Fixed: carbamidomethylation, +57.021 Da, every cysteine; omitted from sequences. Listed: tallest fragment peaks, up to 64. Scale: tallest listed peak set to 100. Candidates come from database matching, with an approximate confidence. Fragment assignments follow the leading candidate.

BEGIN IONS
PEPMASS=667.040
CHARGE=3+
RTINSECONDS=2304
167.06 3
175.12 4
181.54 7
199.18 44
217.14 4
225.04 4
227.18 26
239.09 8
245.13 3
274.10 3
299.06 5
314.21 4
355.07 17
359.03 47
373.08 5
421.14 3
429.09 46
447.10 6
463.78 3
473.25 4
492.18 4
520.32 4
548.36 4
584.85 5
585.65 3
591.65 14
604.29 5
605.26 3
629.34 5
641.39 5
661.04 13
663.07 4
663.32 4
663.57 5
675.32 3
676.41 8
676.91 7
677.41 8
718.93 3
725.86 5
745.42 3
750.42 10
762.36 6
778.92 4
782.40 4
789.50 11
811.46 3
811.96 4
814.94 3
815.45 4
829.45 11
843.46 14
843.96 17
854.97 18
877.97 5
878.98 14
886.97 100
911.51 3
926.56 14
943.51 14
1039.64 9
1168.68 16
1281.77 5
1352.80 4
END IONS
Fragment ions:
ion	m/z
y1	175.12
a2	199.18
b2	227.18
internal-SGE	274.10
b3	314.21
internal-SGEM[Oxidation]	421.14
y7^2	463.78
y8^2	520.32
y4	548.36
y9^2	584.85
y15^3	591.65
y16^3	629.34
y10^2	641.39
parent-18^3	661.04
y5	676.41
y11^2	676.91
y11^2 iso1	677.41
y12^2	750.42
y6	789.50
y14-64^2	811.46
y14-64^2 iso1	811.96
y13^2	814.94
y13^2 iso1	815.45
y14^2	843.46
y14^2 iso1	843.96
y15-64^2	854.97
y15-18^2	877.97
y15^2	886.97
y16-64^2	911.51
y7	926.56
y16^2	943.51
y8	1039.64
y9	1168.68
y10	1281.77
y11	1352.80
Sequence: ILSGEM[Oxidation]AIELHLQFLIR
Confidence: 99%
Mods: oxidation on M6
Monoisotopic mass: 1998.0972 Da
Protein match: 26S proteasome non-ATPase regulatory subunit 1 (PSMD1, Q99460)
Protein positions: 328-344
Taxon: Homo sapiens
Precursor neutral mass: 1998.098 Da
Order taken from the database: F14-I16

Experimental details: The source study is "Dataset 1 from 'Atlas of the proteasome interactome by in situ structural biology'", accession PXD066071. The sample was prepared from Homo sapiens. Recorded for this sample: treatment: in situ SDA crosslinking with UV; fraction: SEC fraction 6. The peptides come from proteins digested with trypsin. Note that the instrument was Orbitrap Eclipse.